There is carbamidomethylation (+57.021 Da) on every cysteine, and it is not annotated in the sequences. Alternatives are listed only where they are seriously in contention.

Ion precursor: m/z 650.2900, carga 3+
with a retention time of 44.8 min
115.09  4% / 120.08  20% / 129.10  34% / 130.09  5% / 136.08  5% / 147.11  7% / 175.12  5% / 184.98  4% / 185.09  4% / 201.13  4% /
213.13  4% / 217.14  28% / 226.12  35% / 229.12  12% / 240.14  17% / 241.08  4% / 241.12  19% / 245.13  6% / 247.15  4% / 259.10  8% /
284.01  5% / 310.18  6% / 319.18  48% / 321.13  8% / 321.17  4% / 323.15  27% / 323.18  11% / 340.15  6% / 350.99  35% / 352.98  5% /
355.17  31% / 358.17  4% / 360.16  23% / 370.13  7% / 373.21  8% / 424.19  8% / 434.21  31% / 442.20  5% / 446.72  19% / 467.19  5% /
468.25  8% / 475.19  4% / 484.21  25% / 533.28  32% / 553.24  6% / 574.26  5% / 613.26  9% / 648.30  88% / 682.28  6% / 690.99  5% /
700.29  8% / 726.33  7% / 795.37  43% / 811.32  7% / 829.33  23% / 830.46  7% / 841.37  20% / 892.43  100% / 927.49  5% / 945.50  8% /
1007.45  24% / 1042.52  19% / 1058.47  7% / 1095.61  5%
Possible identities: {"ESPQEEEIDPFDVDSGR": "99%"}
Chemical formula: C81H121N21O35
Calculated monoisotopic mass: 1947.8334 Da
Backbone bonds with an ion: 11 of 16
Precursor neutral mass: 1947.848 Da
Order not fixed by the main ion series: E1-Q4, S15-G16
Peak identities:
y1: 175.12
y3: 319.18
y4: 434.21
y5: 533.28
y6: 648.30
y7: 795.37
y8: 892.43
y8^2: 446.72
y9: 1007.45
b4: 442.20
b6: 700.29
b7: 829.33
b4-H2O: 424.19
b5-H2O: 553.24
b6-H2O: 682.28
b7-H2O: 811.32
internal-SP: 185.09
internal-ID-CO: 201.13
internal-PF-CO: 217.14
internal-PQ: 226.12
internal-ID: 229.12
internal-EE-H2O: 241.08
internal-PF: 245.13
internal-EE: 259.10
internal-EID-H2O: 340.15
internal-PQE: 355.17
internal-EID: 358.17
internal-DPF: 360.16
internal-DPFD: 475.19
internal-PQEE: 484.21
internal-PFDVD: 574.26
internal-PQEEE: 613.26
Imm-F: 120.08

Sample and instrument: The sample was taken from Homo sapiens. Cleavage enzyme: trypsin. Fragment ions were generated by HCD.